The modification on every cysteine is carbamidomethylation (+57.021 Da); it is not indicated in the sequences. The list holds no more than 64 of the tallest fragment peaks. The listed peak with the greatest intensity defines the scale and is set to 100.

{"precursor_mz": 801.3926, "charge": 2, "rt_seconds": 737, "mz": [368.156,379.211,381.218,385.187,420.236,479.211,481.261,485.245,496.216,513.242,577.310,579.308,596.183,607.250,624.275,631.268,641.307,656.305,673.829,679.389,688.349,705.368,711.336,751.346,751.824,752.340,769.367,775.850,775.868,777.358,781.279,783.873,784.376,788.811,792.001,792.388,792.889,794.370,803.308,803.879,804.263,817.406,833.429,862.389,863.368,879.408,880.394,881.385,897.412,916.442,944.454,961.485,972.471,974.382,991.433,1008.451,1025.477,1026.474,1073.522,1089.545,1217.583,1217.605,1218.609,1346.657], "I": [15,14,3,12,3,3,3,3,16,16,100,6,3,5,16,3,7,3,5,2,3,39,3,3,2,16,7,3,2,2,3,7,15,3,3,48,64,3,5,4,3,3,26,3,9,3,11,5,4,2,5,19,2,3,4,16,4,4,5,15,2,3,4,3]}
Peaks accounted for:
y5: 577.310
precursor-NH3 2+: 792.889
precursor-H2O 2+: 792.388
y6: 705.368
y7: 833.429
y8: 961.485
b4: 513.242
b4-NH3: 496.216
b8-NH3: 1008.451
b5-NH3: 624.275
b6-NH3: 752.340
b3-NH3: 368.156
y9: 1089.545
y3: 379.211
b3: 385.187
b7-NH3: 880.394
b6: 769.367
b5: 641.307
y8-NH3: 944.454
b7: 897.412
b8 13C: 1026.474
y10 13C: 1218.609
b8: 1025.477
y10: 1217.605
y6-NH3: 688.349
a4: 485.245
b7-H2O: 879.408
b6-H2O: 751.346
Top hit: QQQQQQQQPTGFR [very strong, 99%]
Modifications: none
Monoisotopic mass: 1600.7706 Da
Precursor mass error: +0.0 ppm
Intensity explained: 78%
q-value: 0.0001
Measured neutral mass: 1600.771 Da

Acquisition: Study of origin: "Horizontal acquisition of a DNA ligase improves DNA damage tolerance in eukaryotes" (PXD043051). The sample analysed here came from Adineta vaga. The sample: material: whole animal soluble protein extract. Proteins were digested with trypsin. Acquired on timsTOF Pro.